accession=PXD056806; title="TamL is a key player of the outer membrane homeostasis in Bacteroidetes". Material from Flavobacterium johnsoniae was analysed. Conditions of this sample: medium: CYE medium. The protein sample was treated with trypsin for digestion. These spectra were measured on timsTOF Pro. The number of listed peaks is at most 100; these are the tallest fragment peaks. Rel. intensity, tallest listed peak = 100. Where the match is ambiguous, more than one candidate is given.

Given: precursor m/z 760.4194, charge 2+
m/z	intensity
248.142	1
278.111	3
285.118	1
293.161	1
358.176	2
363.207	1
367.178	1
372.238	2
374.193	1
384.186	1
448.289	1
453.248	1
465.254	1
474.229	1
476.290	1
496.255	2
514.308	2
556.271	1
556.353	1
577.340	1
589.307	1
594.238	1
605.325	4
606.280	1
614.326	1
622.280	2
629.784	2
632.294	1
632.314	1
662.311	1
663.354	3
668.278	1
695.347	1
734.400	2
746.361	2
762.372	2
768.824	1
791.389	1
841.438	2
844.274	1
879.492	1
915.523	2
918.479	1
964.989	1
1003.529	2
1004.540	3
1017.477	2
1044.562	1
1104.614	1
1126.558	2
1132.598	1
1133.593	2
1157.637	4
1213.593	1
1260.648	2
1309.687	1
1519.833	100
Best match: KYALEGELVEQIK, high, 90%
PTMs: none
Molecular formula: C69H114N16O22
Monoisotopic mass: 1518.8294 Da
Bond coverage: 7 of 12
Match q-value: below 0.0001
Measured neutral mass: 1518.824 Da
Order not shown by the fragments: K1-A3, G6-E7, L8-V9, I12-K13
Interpreted peaks: [(363.207, "b3"), (448.289, "a4"), (476.290, "b4"), (577.340, "a5"), (605.325, "b5"), (791.389, "b7"), (915.523, "y8"), (1003.529, "b9"), (1044.562, "y9"), (1132.598, "b10"), (1133.593, "b10 iso1"), (1157.637, "y10"), (1260.648, "b11"), (1519.833, "precursor")]